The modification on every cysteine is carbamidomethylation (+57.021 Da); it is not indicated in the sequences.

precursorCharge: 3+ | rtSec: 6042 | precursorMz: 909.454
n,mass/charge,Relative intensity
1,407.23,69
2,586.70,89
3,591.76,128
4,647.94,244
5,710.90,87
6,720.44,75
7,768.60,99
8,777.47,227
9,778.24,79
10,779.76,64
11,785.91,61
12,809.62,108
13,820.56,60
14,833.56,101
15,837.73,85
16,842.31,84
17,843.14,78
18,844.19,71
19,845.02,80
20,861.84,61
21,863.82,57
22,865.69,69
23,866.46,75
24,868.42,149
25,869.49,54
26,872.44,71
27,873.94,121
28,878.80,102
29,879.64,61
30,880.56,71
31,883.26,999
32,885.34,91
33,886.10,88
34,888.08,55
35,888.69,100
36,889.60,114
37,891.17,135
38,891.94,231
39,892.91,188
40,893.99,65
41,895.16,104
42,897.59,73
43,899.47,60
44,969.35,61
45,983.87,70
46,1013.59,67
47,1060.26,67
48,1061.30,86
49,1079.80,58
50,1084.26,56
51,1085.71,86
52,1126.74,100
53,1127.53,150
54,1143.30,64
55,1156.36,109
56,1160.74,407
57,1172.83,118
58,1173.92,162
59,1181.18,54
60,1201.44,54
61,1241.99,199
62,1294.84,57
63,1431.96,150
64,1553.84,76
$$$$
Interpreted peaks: 407.23 y3 +YPK, 833.56 y7, 1172.83 y10 +PEL, 1431.96 y13 +GSD, 1294.84 b10, 647.94 b10^2, 1553.84 b13 +GSD, 777.47 b13^2, 1241.99 b21^2, 710.90 b12-18^2, 768.60 b13-18^2, 591.76 b9^2 or y5
Shortlist:
1. YYRSPWEQAIGSDPELLEALYPK via the M+1 peak [likely, 75%]
2. anything else [unlikely, 25%]
Precursor neutral mass: 2725.340 Da (M+1 peak)

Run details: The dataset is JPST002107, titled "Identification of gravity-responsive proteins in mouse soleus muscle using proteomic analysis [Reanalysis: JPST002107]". The sample comes from Mus musculus. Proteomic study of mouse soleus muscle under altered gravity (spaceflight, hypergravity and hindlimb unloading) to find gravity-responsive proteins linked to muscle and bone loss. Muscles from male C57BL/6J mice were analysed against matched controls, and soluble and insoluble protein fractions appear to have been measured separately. Protein cleavage by trypsin. MS/MS on LTQ Orbitrap Elite, fragmentation by CID. The fragment scans are low resolution (about ±0.5 m/z).